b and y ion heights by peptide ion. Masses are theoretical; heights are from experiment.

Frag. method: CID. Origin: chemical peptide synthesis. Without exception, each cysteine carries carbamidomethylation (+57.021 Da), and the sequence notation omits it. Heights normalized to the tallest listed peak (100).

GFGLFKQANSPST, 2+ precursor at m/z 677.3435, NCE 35
205.097 , 2 b2
207.098 , 1 y2
262.119 , 10 b3
304.150 , 54 y3
375.203 , 12 b4
391.182 , 37 y4
425.235 , 1 b8(2+)
482.256 , 2 b9(2+)
490.246 , 1 y9(2+)
505.225 , 16 y5
522.271 , 24 b5
525.772 , 9 b10(2+)
546.788 , 4 y10(2+)
574.298 , 10 b11(2+)
575.299 , 14 y11(2+)
576.262 , 11 y6
617.814 , 85 b12(2+)
648.833 , 16 y12(2+)
650.366 , 24 b6
704.321 , 17 y7
778.425 , 14 b7
832.416 , 37 y8
849.462 , 35 b8
963.505 , 73 b9
979.484 , 53 y9
1050.537 , 100 b10
1092.568 , 3 y10
1147.589 , 2 b11
1149.590 , 4 y11
1234.621 , 1 b12

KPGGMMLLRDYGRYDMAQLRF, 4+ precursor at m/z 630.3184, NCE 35
226.155 , 1 b2
282.169 , 1 y4(2+)
283.176 , 1 b3
301.643 , 1 b6(2+)
317.687 , 1 y5(2+)
322.187 , 1 y2
328.854 , 1 b9(3+)
340.198 , 1 b4
367.197 , 1 b10(3+)
383.207 , 1 y6(2+)
400.538 , 1 y9(3+)
419.545 , 1 y10(3+)
435.271 , 1 y3
440.558 , 1 b12(3+)
440.721 , 1 y7(2+)
471.238 , 1 b5
473.899 , 1 y11(3+)
492.592 , 2 b13(3+)
492.778 , 2 b9(2+)
512.242 , 1 y12(3+)
522.253 , 1 y8(2+)
546.946 , 1 b14(3+)
550.291 , 4 b10(2+)
563.330 , 1 y4
564.275 , 1 y13(3+)
585.289 , 34 b15(3+)
601.970 , 1 y14(3+)
602.279 , 1 b6
628.814 , 1 y10(2+)
628.969 , 1 b16(3+)
634.367 , 1 y5
639.665 , 1 y15(3+)
652.648 , 1 b17(3+)
660.334 , 1 b12(2+)
683.345 , 1 y16(3+)
695.334 , 2 b18(3+)
710.346 , 29 y11(2+)
715.363 , 1 b7
727.025 , 2 y17(3+)
733.029 , 1 b19(3+)
746.032 , 7 y18(3+)
765.408 , 100 y6
767.859 , 5 y12(2+)
785.062 , 1 b20(3+)
819.916 , 1 b14(2+)
828.447 , 1 b8
877.429 , 1 b15(2+)
880.435 , 1 y7
902.452 , 1 y14(2+)
942.950 , 1 b16(2+)
958.994 , 1 y15(2+)
978.468 , 1 b17(2+)
984.548 , 1 b9
1024.514 , 1 y16(2+)
1042.497 , 1 b18(2+)
1043.498 , 1 y8
1099.039 , 1 b19(2+)
1099.575 , 1 b10
1147.056 , 1 y19(2+)

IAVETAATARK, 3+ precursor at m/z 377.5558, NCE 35
147.113 , 1 y1
152.111 , 1 y2(2+)
185.128 , 10 b2
238.153 , 1 y4(2+)
273.672 , 1 y5(2+)
284.197 , 1 b3
303.214 , 1 y2
309.190 , 1 y6(2+)
359.714 , 1 y7(2+)
413.239 , 1 b4
424.235 , 7 y8(2+)
473.769 , 100 y9(2+)
475.299 , 1 y4
492.777 , 1 b10(2+)
509.288 , 51 y10(2+)
514.287 , 1 b5
546.336 , 1 y5
585.324 , 1 b6
656.361 , 1 b7
718.421 , 1 y7
847.463 , 1 y8